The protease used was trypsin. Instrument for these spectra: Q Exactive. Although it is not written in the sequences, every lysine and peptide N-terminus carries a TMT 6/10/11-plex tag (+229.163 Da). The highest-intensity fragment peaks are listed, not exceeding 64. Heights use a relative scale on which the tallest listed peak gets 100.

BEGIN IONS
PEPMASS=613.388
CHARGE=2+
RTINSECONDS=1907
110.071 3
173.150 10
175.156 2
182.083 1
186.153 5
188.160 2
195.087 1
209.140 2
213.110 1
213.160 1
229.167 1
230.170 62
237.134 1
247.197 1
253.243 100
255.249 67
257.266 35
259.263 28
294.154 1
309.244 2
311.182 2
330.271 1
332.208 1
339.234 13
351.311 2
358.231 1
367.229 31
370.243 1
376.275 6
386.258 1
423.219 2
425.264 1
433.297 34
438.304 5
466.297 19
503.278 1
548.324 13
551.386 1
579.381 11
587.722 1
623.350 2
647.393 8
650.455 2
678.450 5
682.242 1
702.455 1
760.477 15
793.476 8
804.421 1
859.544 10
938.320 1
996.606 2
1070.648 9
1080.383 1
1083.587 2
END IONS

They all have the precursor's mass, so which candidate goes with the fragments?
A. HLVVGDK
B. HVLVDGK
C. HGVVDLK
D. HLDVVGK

B fits best. Ion matches (b and y): 7 for A, 11 for B, 3 for C and 5 for D.

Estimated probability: 0.99
Annotated peaks: imm(H) = 110.071, whole tag = 230.170, a1 = 339.234, b1 = 367.229, y1 = 376.275, y2 = 433.297, a2 = 438.304, b2 = 466.297, y3 = 548.324, a3 = 551.386, b3 = 579.381, y4 = 647.393, a4 = 650.455, b4 = 678.450, y5 = 760.477, b5 = 793.476, y6 = 859.544